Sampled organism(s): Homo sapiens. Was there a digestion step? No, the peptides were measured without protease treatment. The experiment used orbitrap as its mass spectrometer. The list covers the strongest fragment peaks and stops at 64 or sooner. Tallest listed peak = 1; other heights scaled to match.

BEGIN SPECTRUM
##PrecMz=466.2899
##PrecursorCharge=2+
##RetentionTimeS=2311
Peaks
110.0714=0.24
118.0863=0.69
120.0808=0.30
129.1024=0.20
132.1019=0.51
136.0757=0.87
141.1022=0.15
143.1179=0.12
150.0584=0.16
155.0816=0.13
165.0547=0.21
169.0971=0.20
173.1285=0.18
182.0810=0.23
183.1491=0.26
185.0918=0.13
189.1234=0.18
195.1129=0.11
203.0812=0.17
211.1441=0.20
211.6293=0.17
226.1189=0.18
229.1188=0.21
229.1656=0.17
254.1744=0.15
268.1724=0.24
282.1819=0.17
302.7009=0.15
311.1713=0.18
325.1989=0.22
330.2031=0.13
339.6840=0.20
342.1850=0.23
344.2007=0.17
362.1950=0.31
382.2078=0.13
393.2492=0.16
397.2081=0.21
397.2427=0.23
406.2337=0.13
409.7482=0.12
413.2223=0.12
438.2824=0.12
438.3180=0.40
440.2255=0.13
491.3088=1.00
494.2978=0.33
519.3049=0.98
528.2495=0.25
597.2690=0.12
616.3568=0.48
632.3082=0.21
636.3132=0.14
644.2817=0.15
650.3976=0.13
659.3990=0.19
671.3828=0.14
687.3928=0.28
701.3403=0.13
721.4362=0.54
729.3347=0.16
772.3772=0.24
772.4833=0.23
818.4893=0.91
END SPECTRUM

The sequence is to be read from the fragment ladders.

A precursor at m/z 466.2899 with charge 2+ means a neutral mass of 930.565 Da.

Series: y; read from: C-terminus; start: water plus a proton (19.018):
y1 132.1019: +113.0841 = L/I
y(n) 397.2427: +265.1408 = a gap that fits H + K (order open)
y(n) 494.2978: +97.0551 = P
y(n) 650.3976: +156.0998 = R
y(n) 721.4362: +71.0386 = A
y(n) 818.4893: +97.0531 = P
Delta mass, final y ion to intact peptide (MH+): 113.08 = L/I

We read the b series from the N-terminus, starting from a proton (1.007):
b2 211.1441: +210.1368 = a gap that fits L/I + P (order open)
b3 282.1819: +71.0378 = A
b4 438.2824: +156.1005 = R

These singly charged ions give only part of the sequence: LPARP[265.1408]L. L is written for L/I.

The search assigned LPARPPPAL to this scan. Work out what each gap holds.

- PPA: calculated 265.143, observed 265.1408
Total: 930.565 Da calculated, 930.565 Da from the precursor.

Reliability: firm, 99%
Assigned peaks: 132.10 y1, 183.15 a2, 211.14 b2, 268.17 b5 2+, 282.18 b3, 325.20 int PAR, 397.24 y4, 409.75 y8 2+, 438.28 b4, 494.30 y5, 519.30 int PARPP, 616.36 int PARPPP, 650.40 y6, 721.44 y7, 818.49 y8